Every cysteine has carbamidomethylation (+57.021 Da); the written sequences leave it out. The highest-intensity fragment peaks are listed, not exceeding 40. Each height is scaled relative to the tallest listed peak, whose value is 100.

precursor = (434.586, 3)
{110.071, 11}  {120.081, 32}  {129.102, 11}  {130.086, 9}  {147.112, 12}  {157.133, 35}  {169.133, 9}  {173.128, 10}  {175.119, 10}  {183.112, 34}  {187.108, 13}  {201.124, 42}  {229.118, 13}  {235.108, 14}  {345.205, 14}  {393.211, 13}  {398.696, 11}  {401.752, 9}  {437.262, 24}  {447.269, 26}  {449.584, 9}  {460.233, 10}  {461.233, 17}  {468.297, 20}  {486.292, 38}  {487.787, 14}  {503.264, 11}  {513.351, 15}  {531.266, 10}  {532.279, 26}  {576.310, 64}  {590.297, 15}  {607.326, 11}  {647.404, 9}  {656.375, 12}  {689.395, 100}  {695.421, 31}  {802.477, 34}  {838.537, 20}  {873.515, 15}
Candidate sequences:
1. EVVTAIIESGKR | 99%
Molecular formula: C56H100N16O19 | Calculated mass: 1300.7351 Da | Explained intensity: 43% | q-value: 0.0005 | Residues the ladder does not order: E1-V2, S9-K11
Explained peaks: 175.119 -> y1, 447.269 -> y4, 576.310 -> y5, 689.395 -> y6, 345.205 -> y6++, 802.477 -> y7, 873.515 -> y8, 437.262 -> y8++, 487.787 -> y9++, 229.118 -> b2, 201.124 -> a2

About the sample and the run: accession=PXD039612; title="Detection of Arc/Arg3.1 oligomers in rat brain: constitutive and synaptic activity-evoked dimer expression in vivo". Origin (species): Rattus norvegicus. Cleavage enzyme: trypsin. Fragment spectra were generated by HCD and measured on Orbitrap Exploris 480.